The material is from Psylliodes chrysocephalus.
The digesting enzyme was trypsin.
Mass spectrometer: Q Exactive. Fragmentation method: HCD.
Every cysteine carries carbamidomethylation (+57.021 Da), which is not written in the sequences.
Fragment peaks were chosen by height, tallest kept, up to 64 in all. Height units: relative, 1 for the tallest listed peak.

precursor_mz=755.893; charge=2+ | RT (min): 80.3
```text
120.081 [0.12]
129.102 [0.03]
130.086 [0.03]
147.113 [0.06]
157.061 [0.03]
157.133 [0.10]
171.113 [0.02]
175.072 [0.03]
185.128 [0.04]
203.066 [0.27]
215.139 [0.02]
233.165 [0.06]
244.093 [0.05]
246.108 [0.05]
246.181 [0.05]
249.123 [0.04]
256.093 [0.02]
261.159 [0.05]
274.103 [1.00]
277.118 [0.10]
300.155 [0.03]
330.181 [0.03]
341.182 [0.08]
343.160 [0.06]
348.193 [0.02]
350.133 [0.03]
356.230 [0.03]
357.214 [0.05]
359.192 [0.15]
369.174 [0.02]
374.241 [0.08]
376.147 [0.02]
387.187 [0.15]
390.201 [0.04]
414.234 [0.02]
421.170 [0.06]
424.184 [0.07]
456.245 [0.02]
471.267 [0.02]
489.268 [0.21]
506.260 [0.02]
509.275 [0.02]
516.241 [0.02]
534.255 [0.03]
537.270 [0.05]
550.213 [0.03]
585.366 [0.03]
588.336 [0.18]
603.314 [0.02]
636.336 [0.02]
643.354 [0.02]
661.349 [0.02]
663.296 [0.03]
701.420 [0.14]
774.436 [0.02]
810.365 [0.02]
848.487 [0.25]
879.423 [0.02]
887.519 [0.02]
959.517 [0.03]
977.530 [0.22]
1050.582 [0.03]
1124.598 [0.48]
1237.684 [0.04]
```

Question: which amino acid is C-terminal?
Lysine (K).

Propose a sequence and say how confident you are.
#1 SDAIFEFIVDQVK (prob. 0.99)

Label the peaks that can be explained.
120.08	immonium F
129.10	y1-H2O
130.09	y1-NH3
147.11	y1
157.13	int. AI-CO
175.07	a2
185.13	int. AI
203.07	b2
233.17	int. IF-CO
244.09	int. DQ
246.11	a3
246.18	y2
249.12	int. FE-CO
256.09	b3-H2O
261.16	int. IF
274.10	b3
277.12	int. FE
300.16	int. DAI
343.16	int. VDQ
356.23	y3-H2O
357.21	y3-NH3
359.19	a4
369.17	b4-H2O
374.24	y3
387.19	b4
390.20	int. IFE
424.18	int. FEF
456.25	int. IVDQ
489.27	y4
506.26	a5
516.24	b5-H2O
534.26	b5
537.27	int. IFEF
588.34	y5
663.30	b6
701.42	y6
810.37	b7
848.49	y7
959.52	y8-H2O
977.53	y8
1124.60	y9
1237.68	y10

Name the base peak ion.
m/z 274.103 corresponds to b3, i.e. the first 3 residues (SDA), charge 1+.

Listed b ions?
b2, b3, b4, b5, b6 and b7.

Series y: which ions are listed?
y1, y2, y3, y4, y5, y6, y7, y8, y9 and y10.